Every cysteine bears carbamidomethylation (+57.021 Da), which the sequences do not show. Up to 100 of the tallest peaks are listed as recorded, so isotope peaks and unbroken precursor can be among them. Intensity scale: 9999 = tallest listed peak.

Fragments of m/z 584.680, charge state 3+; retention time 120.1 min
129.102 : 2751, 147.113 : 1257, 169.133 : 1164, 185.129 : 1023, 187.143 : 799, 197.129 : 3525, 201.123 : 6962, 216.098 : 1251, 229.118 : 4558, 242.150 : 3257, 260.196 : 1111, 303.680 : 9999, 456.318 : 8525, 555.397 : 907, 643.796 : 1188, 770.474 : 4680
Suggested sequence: DLLQLGQTLSQVPVIK (high, 90%)
PTMs: none; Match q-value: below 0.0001; Protein match: DNA mismatch repair protein MutS (mutS, Q8DRW8); Position in protein: 351-366; Organism: Streptococcus mutans; Stretches of unproven order: D1-L2, L3-L9, S10-Q11, P13-V14
Assignments:
- 129.10: y1-H2O
- 147.11: y1
- 169.13: int. VP-CO
- 197.13: int. VP
- 201.12: a2
- 216.10: int. SQ
- 229.12: b2
- 242.15: int. LQ
- 260.20: y2
- 456.32: y4
- 555.40: y5
- 770.47: y7

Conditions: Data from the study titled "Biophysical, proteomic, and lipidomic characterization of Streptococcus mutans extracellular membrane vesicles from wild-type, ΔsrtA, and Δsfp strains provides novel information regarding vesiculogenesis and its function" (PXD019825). Species of origin: Streptococcus mutans serotype C. Experimental condition: material: cytoplasmic membrane; medium: Terleckyj defined medium; genotype: wild type. The digest was prepared with trypsin. The mass spectrometer used for acquisition was Q Exactive HF.